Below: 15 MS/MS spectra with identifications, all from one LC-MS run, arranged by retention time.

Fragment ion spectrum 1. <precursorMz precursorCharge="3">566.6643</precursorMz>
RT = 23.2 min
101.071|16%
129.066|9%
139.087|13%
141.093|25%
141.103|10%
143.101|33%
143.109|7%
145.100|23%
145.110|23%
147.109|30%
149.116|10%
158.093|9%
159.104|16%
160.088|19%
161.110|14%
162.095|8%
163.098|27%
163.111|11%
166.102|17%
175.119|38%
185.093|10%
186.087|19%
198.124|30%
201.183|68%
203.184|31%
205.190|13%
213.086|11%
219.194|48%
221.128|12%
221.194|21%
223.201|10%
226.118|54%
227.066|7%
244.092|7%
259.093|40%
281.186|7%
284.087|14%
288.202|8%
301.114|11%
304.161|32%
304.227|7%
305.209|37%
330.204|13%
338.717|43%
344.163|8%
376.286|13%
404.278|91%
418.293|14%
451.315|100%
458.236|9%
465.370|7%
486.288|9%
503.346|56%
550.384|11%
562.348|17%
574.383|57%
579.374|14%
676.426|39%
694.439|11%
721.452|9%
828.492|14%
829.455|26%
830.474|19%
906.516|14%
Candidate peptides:
* [iTRAQ8plex]-VVAFGQDPQK[iTRAQ8plex] isolated at M+1, 99%
Modifications: an iTRAQ 8-plex tag on the N-terminus and an iTRAQ 8-plex tag on K10
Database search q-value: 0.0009
Neutral mass: 1696.971 Da (M+1 peak)
Annotation: 451.315 [y1], 404.278 [b1], 574.383 [b3], 503.346 [b2], 338.717 [y3(2+)], 676.426 [y3], 305.209 [tag ion], 562.348 [y2-17], 101.071 [imm(Q)], 579.374 [y2], 376.286 [a1], 330.204 [y3-17(2+)], 301.114 [int GQD], 721.452 [b4]

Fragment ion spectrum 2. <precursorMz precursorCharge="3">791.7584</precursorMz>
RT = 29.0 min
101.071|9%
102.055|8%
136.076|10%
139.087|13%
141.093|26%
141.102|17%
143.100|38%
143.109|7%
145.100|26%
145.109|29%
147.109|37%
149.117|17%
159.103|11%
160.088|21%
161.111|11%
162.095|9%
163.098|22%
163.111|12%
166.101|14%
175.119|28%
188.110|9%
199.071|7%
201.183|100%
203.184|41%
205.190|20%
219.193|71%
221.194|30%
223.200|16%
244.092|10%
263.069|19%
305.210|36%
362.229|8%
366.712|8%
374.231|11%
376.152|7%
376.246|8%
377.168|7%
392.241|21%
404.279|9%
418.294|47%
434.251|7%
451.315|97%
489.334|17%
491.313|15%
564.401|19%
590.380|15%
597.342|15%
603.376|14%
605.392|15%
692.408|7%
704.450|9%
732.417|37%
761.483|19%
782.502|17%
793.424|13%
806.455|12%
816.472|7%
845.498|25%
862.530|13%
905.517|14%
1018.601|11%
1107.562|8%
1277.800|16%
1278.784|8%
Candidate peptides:
* [iTRAQ8plex]-LANEIM[Oxidation]DAANETGGTIK[iTRAQ8plex] isolated at M+1, 95%
Modifications: an iTRAQ 8-plex tag on the N-terminus, oxidation on M6 and an iTRAQ 8-plex tag on K17
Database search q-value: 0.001
Neutral mass: 2372.253 Da (M+1 peak)
Annotation: 451.315 [y1], 418.294 [b1], 732.417 [b4], 305.210 [tag ion], 845.498 [b5], 761.483 [y5-18], 564.401 [y2], 489.334 [b2], 603.376 [b3], 862.530 [y6-18], 704.450 [y4-18], 1107.562 [b7], 102.055 [imm(E)], 376.152 [int IM[Oxidation]D]

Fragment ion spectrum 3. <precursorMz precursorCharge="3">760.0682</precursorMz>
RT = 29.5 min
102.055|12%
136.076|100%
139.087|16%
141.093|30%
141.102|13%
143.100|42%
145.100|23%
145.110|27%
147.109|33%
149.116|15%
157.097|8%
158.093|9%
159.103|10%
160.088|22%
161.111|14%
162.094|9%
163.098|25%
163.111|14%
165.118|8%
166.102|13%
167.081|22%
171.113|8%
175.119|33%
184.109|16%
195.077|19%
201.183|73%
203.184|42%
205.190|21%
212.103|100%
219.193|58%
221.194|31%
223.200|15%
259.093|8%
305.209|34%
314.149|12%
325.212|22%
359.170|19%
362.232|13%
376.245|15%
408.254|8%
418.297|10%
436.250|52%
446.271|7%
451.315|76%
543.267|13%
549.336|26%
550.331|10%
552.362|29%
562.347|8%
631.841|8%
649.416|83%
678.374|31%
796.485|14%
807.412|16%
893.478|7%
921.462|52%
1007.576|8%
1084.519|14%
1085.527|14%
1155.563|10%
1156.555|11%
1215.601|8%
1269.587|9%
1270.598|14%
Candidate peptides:
* [iTRAQ8plex]-MLEENYANPNFPTK[iTRAQ8plex] isolated at M+2, 98%
Modifications: an iTRAQ 8-plex tag on the N-terminus and an iTRAQ 8-plex tag on K14
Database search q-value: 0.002
Neutral mass: 2277.183 Da (M+2 peak)
Annotation: 136.076 [imm(Y)], 649.416 [y3], 451.315 [y1], 436.250 [b1], 921.462 [b5], 305.209 [tag ion], 678.374 [b3], 552.362 [y2], 549.336 [b2], 325.212 [y3(2+)], 359.170 [int PNF], 807.412 [b4], 796.485 [y4], 1085.527 [b6 iso1], 1270.598 [b8 iso1], 1084.519 [b6], 102.055 [imm(E)], 1155.563 [b7], 1269.587 [b8], 408.254 [a1], 1007.576 [y6]

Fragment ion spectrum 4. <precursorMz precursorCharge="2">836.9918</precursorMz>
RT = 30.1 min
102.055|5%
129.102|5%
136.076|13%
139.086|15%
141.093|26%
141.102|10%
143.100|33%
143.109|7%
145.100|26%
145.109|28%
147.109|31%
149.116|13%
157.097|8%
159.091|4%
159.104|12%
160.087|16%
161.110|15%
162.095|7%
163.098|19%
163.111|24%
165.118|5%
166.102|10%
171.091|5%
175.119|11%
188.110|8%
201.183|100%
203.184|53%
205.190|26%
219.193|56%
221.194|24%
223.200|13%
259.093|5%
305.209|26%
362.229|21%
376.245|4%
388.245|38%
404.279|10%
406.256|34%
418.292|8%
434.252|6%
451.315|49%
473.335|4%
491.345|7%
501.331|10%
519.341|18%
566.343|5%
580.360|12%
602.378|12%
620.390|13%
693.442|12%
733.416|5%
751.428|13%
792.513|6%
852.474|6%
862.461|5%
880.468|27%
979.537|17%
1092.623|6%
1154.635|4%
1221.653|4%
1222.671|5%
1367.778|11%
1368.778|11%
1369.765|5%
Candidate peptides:
* [iTRAQ8plex]-TITMEVLEK[iTRAQ8plex] isolated at M+1, 99%
Modifications: an iTRAQ 8-plex tag on the N-terminus and an iTRAQ 8-plex tag on K9
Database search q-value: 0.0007
Neutral mass: 1671.969 Da (M+1 peak)
Annotation: 451.315 [y1], 388.245 [y4-17(2+)], 406.256 [b1], 880.468 [b5], 305.209 [tag ion], 519.341 [b2], 979.537 [b6], 751.428 [b4], 620.390 [b3], 580.360 [y2], 693.442 [y3], 602.378 [b3-18], 501.331 [b2-18], 491.345 [a2], 792.513 [y4], 1092.623 [b7], 852.474 [a5], 102.055 [imm(E)], 862.461 [b5-18], 733.416 [b4-18], 1221.653 [b8]

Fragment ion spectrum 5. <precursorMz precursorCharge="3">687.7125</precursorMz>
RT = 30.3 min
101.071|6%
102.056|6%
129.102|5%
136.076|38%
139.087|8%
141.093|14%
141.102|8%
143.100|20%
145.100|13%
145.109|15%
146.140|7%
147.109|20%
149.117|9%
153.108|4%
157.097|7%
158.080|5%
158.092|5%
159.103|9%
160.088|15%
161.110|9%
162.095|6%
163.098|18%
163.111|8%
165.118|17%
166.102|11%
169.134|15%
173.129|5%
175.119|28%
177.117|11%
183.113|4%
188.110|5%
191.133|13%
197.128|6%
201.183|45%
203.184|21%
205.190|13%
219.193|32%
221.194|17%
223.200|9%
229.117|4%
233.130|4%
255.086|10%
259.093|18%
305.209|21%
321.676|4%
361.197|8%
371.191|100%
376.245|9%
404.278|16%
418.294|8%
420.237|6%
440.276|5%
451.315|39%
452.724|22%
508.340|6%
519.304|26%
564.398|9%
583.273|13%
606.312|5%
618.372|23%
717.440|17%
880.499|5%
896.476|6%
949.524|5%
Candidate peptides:
* [iTRAQ8plex]-VDVVYSPVGC[Carbamidomethyl]DLK[iTRAQ8plex] isolated at M+2, 99%
Modifications: an iTRAQ 8-plex tag on the N-terminus, carbamidomethylation on C10 and an iTRAQ 8-plex tag on K13
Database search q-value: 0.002
Neutral mass: 2060.116 Da (M+2 peak)
Annotation: 451.315 [y1], 136.076 [imm(Y)], 519.304 [b2], 618.372 [b3], 305.209 [tag ion], 717.440 [b4], 404.278 [b1], 564.398 [y2], 896.476 [y5], 949.524 [b6-18], 880.499 [b5]

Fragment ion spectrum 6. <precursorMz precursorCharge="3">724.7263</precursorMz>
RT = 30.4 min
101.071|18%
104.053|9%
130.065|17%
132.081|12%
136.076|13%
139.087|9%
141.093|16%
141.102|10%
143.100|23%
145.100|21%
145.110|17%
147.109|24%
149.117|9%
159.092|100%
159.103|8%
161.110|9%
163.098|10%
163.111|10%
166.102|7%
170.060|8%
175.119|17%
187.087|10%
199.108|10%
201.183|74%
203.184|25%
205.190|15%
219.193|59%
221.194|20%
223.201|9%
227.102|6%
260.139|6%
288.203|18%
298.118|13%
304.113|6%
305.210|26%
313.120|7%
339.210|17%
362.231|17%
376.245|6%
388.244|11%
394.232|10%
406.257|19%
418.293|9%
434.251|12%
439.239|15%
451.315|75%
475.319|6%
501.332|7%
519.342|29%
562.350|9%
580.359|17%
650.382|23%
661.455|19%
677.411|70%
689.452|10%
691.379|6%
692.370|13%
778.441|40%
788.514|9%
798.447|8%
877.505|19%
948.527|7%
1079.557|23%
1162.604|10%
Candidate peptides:
* [iTRAQ8plex]-TLMQVSDTWQPEK[iTRAQ8plex] isolated at M+1, 99%
Modifications: an iTRAQ 8-plex tag on the N-terminus and an iTRAQ 8-plex tag on K13
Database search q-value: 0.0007
Neutral mass: 2171.157 Da (M+1 peak)
Annotation: 159.092 [imm(W)], 451.315 [y1], 677.411 [y3], 778.441 [b4], 519.342 [b2], 305.210 [tag ion], 650.382 [b3], 1079.557 [b7], 406.257 [b1], 877.505 [b5], 101.071 [imm(Q)], 339.210 [y3(2+)], 580.359 [y2], 394.232 [y4-18(2+)], 1162.604 [b8-18], 199.108 [int PE-28], 104.053 [imm(M)], 562.350 [y2-18], 501.332 [b2-18], 227.102 [int PE], 304.113 [int SDT]

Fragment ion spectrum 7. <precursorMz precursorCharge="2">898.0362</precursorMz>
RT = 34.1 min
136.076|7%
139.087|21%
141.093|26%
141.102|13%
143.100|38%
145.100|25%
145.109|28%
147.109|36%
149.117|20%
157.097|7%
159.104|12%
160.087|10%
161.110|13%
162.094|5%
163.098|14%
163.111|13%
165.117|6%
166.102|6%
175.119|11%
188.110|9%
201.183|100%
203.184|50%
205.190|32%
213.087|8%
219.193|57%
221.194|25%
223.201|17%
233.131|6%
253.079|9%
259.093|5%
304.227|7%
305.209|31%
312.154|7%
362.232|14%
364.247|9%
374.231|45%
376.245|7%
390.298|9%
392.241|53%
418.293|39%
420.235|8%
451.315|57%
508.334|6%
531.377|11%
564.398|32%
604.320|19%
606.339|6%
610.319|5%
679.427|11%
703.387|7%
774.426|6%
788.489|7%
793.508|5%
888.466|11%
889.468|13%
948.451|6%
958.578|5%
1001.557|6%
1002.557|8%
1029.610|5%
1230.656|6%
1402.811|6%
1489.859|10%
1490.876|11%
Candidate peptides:
* [iTRAQ8plex]-SPDVANLIDLK[iTRAQ8plex] isolated at M+2, 99%
Modifications: an iTRAQ 8-plex tag on the N-terminus and an iTRAQ 8-plex tag on K11
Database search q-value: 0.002
Neutral mass: 1794.058 Da (M+2 peak)
Annotation: 451.315 [y1], 392.241 [b1], 564.398 [y2], 305.209 [tag ion], 604.320 [b3], 889.468 [b6 iso1], 888.466 [b6], 679.427 [y3], 364.247 [a1], 1002.557 [b7 iso1], 703.387 [b4], 774.426 [b5], 1001.557 [b7]

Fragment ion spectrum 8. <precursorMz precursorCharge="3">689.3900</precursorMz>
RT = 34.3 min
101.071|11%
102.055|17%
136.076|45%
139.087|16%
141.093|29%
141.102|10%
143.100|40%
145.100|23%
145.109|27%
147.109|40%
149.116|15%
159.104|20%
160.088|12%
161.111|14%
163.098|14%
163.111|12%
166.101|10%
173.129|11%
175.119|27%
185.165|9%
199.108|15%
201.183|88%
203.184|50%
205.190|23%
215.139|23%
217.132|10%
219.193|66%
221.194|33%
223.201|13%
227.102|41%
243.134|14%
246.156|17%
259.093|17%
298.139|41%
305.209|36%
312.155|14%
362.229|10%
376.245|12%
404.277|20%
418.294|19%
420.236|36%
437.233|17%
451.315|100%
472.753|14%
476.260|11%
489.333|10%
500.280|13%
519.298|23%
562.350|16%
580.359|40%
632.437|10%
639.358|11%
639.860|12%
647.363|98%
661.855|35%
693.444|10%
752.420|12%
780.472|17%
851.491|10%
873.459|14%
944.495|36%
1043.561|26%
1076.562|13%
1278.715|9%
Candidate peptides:
* [iTRAQ8plex]-DVQPEAVIESIEK[iTRAQ8plex] isolated at M+1, 99%
Modifications: an iTRAQ 8-plex tag on the N-terminus and an iTRAQ 8-plex tag on K13
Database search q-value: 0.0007
Neutral mass: 2065.148 Da (M+1 peak)
Annotation: 451.315 [y1], 647.363 [b3], 298.139 [int PEA], 580.359 [y2], 305.209 [tag ion], 944.495 [b6], 420.236 [b1], 1043.561 [b7], 519.298 [b2], 780.472 [y4], 102.055 [imm(E)], 562.350 [y2-18], 873.459 [b5], 101.071 [imm(Q)], 693.444 [y3]

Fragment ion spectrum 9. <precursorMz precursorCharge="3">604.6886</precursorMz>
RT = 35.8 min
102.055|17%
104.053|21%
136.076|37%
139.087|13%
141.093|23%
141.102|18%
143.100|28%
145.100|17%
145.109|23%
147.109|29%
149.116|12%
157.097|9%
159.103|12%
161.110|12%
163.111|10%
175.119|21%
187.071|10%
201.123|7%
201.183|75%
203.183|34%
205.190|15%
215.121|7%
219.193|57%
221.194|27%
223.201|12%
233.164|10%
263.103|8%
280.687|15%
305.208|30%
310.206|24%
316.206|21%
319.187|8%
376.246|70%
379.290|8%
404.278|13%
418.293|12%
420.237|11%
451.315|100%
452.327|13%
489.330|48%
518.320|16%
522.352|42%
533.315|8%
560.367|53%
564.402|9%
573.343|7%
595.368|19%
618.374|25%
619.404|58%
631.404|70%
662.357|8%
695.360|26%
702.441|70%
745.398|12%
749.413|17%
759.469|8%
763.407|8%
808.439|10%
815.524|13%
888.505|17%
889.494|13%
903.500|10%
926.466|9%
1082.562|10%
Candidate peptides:
* [iTRAQ8plex]-VNLAGEMIDIK[iTRAQ8plex] isolated at M+1, 99%
Modifications: an iTRAQ 8-plex tag on the N-terminus and an iTRAQ 8-plex tag on K11
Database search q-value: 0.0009
Neutral mass: 1811.044 Da (M+1 peak)
Annotation: 451.315 [y1], 702.441 [b4], 631.404 [b3], 305.208 [tag ion], 104.053 [imm(M)], 888.505 [b6], 102.055 [imm(E)], 518.320 [b2], 404.278 [b1], 564.402 [y2], 759.469 [b5]

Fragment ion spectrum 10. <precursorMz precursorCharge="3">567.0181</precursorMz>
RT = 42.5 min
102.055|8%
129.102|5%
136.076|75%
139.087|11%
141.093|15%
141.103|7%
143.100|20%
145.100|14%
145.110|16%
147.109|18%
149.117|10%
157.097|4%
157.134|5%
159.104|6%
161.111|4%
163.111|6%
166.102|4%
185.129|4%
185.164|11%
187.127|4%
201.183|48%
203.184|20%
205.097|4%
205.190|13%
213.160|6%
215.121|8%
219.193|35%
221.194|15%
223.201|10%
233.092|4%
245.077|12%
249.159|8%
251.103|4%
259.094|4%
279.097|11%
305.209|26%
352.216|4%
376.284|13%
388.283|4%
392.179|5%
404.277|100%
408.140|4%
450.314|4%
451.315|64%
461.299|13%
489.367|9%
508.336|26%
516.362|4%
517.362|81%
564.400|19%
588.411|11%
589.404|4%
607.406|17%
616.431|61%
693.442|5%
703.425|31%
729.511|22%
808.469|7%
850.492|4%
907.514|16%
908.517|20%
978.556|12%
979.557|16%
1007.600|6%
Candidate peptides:
* [iTRAQ8plex]-VLADFGAIVK[iTRAQ8plex]G isolated at M+1, 99%
Modifications: an iTRAQ 8-plex tag on the N-terminus and an iTRAQ 8-plex tag on K10
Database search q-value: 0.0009
Neutral mass: 1698.032 Da (M+1 peak)
Annotation: 404.277 [b1], 517.362 [b2], 703.425 [b4], 305.209 [tag ion], 508.336 [y2], 908.517 [b6 iso1], 607.406 [y3], 979.557 [b7 iso1], 907.514 [b6], 376.284 [a1], 978.556 [b7], 489.367 [a2], 850.492 [b5]

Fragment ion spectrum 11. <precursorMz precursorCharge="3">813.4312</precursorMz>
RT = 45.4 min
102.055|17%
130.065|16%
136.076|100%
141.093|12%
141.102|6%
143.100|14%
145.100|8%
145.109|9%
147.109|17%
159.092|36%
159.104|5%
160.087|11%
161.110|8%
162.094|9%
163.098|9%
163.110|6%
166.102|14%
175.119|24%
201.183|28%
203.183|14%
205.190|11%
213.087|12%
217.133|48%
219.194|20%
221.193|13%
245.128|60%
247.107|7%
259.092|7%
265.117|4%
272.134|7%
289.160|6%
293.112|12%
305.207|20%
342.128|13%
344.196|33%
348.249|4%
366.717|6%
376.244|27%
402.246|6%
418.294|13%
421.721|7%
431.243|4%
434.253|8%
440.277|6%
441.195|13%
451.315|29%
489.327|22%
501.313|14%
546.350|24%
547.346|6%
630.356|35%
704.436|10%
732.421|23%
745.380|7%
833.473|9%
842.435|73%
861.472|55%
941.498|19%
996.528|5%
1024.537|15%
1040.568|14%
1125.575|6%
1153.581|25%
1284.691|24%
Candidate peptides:
* [iTRAQ8plex]-ALGWEYEPFVVPDEVLNR isolated at M+1, 99%
Modifications: an iTRAQ 8-plex tag on the N-terminus
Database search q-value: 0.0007
Neutral mass: 2437.272 Da (M+1 peak)
Annotation: 136.076 [imm(Y)], 842.435 [y7], 245.128 [int PF], 861.472 [b5], 217.133 [int PF-28], 159.092 [imm(W)], 630.356 [y5], 344.196 [int PFV], 376.244 [b1], 1153.581 [b7], 546.350 [b3], 175.119 [y1], 1284.691 [y11], 732.421 [b4], 489.327 [b2], 941.498 [y8], 102.055 [imm(E)], 1024.537 [b6], 1040.568 [y9], 501.313 [y4], 342.128 [int PDE], 441.195 [int VPDE], 213.087 [int PD], 293.112 [int EY], 704.436 [a4], 833.473 [a5], 745.380 [y6], 421.721 [y7(2+)], 272.134 [y2-17], 289.160 [y2], 402.246 [y3], 348.249 [a1], 265.117 [int EY-28]

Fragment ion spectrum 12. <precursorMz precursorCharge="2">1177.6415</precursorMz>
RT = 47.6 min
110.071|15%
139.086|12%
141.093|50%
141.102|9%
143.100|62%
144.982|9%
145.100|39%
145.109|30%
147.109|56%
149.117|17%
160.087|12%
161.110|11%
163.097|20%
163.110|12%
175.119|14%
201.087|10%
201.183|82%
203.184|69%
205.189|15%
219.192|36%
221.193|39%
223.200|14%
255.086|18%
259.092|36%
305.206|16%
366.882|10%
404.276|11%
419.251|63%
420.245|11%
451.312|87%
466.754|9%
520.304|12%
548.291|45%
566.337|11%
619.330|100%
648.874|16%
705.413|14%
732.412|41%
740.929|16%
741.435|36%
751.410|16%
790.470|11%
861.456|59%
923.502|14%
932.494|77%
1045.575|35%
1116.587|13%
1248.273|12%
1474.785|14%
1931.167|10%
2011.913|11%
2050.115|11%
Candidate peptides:
* [iTRAQ8plex]-NEALEAIAEALTANADK[iTRAQ8plex] isolated at M+2, 99%
Modifications: an iTRAQ 8-plex tag on the N-terminus and an iTRAQ 8-plex tag on K17
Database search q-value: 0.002
Neutral mass: 2353.268 Da (M+2 peak)
Annotation: 619.330 [b3], 451.312 [y1], 932.494 [b6], 419.251 [b1], 861.456 [b5], 548.291 [b2], 732.412 [b4], 1045.575 [b7], 751.410 [y4], 1474.785 [y12-17], 923.502 [y6], 520.304 [a2], 566.337 [y2]

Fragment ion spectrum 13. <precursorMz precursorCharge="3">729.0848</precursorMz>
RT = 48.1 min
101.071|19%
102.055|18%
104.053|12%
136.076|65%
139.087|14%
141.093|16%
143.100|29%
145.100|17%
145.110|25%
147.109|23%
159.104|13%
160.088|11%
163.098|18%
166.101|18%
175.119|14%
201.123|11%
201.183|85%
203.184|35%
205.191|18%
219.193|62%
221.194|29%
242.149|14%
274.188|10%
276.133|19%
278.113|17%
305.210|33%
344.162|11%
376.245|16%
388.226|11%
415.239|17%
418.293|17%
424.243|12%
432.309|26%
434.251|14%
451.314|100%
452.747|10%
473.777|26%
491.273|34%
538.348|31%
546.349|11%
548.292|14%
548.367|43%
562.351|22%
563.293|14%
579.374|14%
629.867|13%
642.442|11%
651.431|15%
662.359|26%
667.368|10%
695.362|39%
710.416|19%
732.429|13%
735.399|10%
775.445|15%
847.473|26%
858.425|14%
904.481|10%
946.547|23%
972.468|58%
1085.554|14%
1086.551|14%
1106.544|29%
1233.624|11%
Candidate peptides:
* [iTRAQ8plex]-EEVLESDIAEIISK[iTRAQ8plex] isolated at M+2, 99%
Modifications: an iTRAQ 8-plex tag on the N-terminus and an iTRAQ 8-plex tag on K14
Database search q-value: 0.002
Neutral mass: 2184.233 Da (M+2 peak)
Annotation: 451.314 [y1], 305.210 [tag ion], 538.348 [y2], 1106.544 [b7], 662.359 [b3], 102.055 [imm(E)], 775.445 [b4], 651.431 [y3], 563.293 [b2], 434.251 [b1], 904.481 [b5]

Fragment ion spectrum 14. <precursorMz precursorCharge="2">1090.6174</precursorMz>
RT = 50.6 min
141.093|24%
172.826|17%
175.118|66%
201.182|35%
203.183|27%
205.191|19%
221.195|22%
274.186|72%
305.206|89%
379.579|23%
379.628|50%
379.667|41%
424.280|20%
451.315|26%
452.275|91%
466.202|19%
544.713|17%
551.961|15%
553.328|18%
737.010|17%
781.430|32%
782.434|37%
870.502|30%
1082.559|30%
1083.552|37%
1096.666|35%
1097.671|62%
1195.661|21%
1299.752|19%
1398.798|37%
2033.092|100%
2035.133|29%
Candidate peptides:
* [iTRAQ8plex]-FTIDVSDLIPVTLGEVR isolated at M+2, 99%
Modifications: an iTRAQ 8-plex tag on the N-terminus
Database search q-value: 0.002
Neutral mass: 2179.220 Da (M+2 peak)
Annotation: 452.275 [b1], 274.186 [y2], 175.118 [y1], 1097.671 [y10 iso1], 782.434 [b4 iso1], 1096.666 [y10], 781.430 [b4], 1082.559 [b7], 870.502 [y8], 1195.661 [b8], 424.280 [a1], 553.328 [b2]

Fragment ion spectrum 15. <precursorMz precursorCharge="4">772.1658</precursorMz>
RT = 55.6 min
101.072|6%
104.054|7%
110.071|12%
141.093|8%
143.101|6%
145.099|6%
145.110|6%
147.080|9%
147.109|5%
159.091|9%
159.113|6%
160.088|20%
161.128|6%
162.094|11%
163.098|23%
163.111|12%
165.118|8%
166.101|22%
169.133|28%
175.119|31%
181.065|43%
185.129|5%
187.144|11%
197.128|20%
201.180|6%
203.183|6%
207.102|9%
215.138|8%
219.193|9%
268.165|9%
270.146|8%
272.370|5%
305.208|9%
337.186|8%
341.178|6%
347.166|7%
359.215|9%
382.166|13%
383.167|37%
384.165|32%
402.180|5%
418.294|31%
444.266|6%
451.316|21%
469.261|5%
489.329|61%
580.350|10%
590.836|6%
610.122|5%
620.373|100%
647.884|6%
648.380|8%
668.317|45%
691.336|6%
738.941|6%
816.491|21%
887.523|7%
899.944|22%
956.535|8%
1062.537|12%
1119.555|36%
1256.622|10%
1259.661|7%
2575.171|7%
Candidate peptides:
* [iTRAQ8plex]-IAMPVASVTIVELAEHGPLFQVMGDR isolated at M+1, 90%
Modifications: an iTRAQ 8-plex tag on the N-terminus
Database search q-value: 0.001
Neutral mass: 3084.634 Da (M+1 peak)
Annotation: 620.373 [b3], 489.329 [b2], 1119.555 [y10], 175.119 [y1], 418.294 [b1], 816.491 [b5], 110.071 [imm(H)], 1062.537 [y9], 1256.622 [y11], 268.165 [int PVA], 887.523 [b6], 104.054 [imm(M)], 347.166 [y3], 101.072 [imm(Q)]

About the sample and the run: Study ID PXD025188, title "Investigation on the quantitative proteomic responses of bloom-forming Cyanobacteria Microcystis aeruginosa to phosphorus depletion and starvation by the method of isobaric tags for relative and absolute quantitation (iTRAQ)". Species sampled: Microcystis aeruginosa. The sample: strain: FACHB-905; material: cells; medium: BG-11 with varied phosphorus; time: 7 days; mixed conditions: phosphorus 5.4 mg/L (2 replicates), 0.054 mg/L (3 replicates), 0 mg/L (3 replicates); fraction: SCX fraction 5. Digestion was done with trypsin. Spectra were acquired by HCD fragmentation; the instrument was Q Exactive HF.